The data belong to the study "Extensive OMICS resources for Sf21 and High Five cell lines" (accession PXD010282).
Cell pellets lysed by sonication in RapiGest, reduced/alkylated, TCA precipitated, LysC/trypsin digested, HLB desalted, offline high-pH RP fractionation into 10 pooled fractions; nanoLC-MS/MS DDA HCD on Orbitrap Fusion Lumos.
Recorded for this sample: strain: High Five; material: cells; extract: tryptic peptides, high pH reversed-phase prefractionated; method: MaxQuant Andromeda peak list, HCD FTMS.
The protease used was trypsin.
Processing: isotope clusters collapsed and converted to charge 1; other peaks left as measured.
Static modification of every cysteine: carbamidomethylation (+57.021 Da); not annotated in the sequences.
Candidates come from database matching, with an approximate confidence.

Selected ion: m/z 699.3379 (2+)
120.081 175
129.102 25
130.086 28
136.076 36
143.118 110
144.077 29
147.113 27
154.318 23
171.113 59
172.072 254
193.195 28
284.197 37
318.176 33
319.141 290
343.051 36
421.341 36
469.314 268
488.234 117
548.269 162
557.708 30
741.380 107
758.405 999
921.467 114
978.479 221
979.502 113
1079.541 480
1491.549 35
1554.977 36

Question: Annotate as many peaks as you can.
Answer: 120.081 immonium F; 129.102 y1-H2O; 130.086 y1-NH3; 136.076 immonium Y; 144.077 a2; 147.113 y1; 172.072 b2; 318.176 y3; 319.141 b3; 548.269 y5; 741.380 y7-NH3; 758.405 y7; 921.467 y8; 1079.541 y10

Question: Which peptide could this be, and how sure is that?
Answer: NGFTGYPITENGK (99%)